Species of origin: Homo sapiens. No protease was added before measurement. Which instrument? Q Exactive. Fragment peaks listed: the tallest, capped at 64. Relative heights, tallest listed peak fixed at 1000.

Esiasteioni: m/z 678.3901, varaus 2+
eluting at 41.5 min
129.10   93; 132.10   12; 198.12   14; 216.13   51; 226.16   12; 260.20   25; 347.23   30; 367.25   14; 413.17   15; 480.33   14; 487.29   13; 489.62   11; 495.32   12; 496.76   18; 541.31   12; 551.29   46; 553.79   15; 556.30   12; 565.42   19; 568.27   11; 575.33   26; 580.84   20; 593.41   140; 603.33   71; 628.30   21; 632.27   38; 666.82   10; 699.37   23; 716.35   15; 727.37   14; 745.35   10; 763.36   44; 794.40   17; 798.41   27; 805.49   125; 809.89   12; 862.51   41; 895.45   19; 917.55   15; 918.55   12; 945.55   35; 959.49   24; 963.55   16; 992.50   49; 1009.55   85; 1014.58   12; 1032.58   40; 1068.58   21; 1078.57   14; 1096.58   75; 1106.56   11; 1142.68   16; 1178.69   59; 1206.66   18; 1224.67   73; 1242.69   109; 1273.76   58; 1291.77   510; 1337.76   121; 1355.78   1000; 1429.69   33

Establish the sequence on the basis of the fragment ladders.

The precursor at m/z 678.3901, charge 2+, has a neutral mass of 1354.766 Da.

y series, C-terminal residue first, counted from water plus a proton (19.018):
y1 132.10: +113.08 = L/I
y2 260.20: +128.10 = K
y3 347.23: +87.03 = S
y5 551.29: +204.06 = a gap that could be C + T, or G + M(+15.99)
y7 763.36: +212.07 = a gap that could be D + P
y? 1242.69: +479.33 = a gap, left open
Remainder from the last y ion to MH+: 113.08 = L/I

In the b series, reading runs from the N-terminus and begins at a proton (1.007):
b? 367.25: +366.24 = a gap, left open
b? 480.33: +113.08 = L/I
b? 593.41: +113.08 = L/I
b? 805.49: +212.08 = a gap that could be D + P
b? 862.51: +57.02 = G
b? 1009.55: +147.04 = M(+15.99)
b? 1096.58: +87.03 = S
b? 1224.67: +128.09 = K
Gap between the last b ion and the whole peptide (MH+, less water): 113.09 = L/I

Joining the ladders at b 367.25 and y 1242.69: 253.16 = a gap that could be P + R

Reading, N- to C-terminus: L<gap 253.16>LL<gap 212.08>GM[+15.9949]SKL (unresolved stretches are given as masses). Mass does not tell L from I, so L stands for either.

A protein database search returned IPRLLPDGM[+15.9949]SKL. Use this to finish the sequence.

PR weighs 253.154, for the gap of 253.16.
PD weighs 212.080, for the gap of 212.08.
The whole peptide comes to 1354.764 Da, against 1354.766 measured.

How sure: 0.99
Annotated peaks: 1355.78: prec | 593.41: b5 | 805.49: b7 | 1242.69: y11 | 1009.55: b9 | 1096.58: b10 | 1224.67: b11 | 1178.69: y11-64 | 551.29: y5 | 763.36: y7 | 862.51: b8 | 1032.58: b10-64 | 632.27: int. PDGM[+15.9949]SK | 945.55: b9-64 | 347.23: y3 | 260.20: y2 | 699.37: y7-64 | 1068.58: a10 | 565.42: a5 | 1206.66: b11-18 | 496.76: b9-17^2+ | 1078.57: b10-18 | 367.25: b3 | 480.33: b4 | 487.29: y5-64 | 132.10: y1 | 745.35: y7-18